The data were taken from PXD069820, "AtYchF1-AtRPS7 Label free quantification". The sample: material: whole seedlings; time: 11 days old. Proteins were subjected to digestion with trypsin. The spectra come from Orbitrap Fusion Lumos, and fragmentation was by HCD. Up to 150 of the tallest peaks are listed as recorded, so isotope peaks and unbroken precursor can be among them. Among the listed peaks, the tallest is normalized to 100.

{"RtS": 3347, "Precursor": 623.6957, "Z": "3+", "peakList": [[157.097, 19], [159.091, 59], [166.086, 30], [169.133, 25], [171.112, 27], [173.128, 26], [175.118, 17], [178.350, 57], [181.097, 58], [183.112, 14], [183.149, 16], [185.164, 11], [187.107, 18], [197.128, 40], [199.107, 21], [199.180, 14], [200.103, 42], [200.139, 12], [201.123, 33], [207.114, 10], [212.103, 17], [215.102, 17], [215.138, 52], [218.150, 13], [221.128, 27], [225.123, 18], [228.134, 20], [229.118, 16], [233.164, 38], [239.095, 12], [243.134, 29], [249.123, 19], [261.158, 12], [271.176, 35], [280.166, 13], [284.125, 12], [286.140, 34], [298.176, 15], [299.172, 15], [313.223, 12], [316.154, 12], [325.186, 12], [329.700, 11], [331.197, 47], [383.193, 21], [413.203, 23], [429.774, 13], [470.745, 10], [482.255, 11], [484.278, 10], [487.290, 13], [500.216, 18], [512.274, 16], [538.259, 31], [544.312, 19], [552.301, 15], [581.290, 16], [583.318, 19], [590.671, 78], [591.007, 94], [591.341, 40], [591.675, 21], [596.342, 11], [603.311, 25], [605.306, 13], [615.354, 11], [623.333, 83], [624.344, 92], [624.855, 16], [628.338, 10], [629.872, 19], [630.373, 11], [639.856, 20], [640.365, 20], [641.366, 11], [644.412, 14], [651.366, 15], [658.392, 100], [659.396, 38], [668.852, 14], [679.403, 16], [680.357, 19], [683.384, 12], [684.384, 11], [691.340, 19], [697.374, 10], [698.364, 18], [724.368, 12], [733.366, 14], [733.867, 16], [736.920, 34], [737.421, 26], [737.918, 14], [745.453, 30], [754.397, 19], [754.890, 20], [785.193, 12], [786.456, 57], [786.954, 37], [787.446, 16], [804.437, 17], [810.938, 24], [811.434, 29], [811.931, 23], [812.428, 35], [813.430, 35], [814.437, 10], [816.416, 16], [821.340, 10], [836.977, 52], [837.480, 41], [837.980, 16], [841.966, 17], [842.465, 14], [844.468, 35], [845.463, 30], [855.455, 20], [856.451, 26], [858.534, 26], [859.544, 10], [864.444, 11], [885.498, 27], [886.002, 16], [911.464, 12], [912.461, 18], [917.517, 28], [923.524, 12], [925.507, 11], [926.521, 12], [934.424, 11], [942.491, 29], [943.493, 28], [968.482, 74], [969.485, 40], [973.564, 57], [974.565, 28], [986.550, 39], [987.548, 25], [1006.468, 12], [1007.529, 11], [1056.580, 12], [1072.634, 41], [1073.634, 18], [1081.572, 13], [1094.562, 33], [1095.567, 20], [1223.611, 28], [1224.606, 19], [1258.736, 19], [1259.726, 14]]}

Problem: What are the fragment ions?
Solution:
* 644.412 = y5
* 745.453 = y6 +T
* 858.534 = y7 +L
* 429.774 = y7++
* 973.564 = y8 +D
* 487.290 = y8++
* 1072.634 = y9 +V
* 1258.736 = y11 +SV
* 629.872 = y11++
* 679.403 = y12++ +V
* 736.920 = y13++ +D
* 786.456 = y14++ +V
* 836.977 = y15++ +T
* 885.498 = y16++ +P
* 590.671 = y16+++
* 197.128 = b2 +VP
* 298.176 = b3 +T
* 512.274 = b5 +VD
* 698.364 = b7 +VS
* 280.166 = b3-H2O
* 680.357 = b7-H2O
* 169.133 = a2
* 484.278 = a5
* 413.203 = internal PTVD
* 591.007 = y16+++ isotope
* 591.341 = y16+++ 2nd isotope
* 591.675 = y16+++ 3rd isotope
* 630.373 = y11++ isotope
* 737.421 = y13++ isotope
* 737.918 = y13++ 2nd isotope
* 786.954 = y14++ isotope
* 837.480 = y15++ isotope
* 837.980 = y15++ 2nd isotope
* 859.544 = y7 isotope
* 886.002 = y16++ isotope
* 974.565 = y8 isotope
* 1073.634 = y9 isotope

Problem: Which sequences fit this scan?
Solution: VPTVDVSVVDLTVRLEK, probability 0.99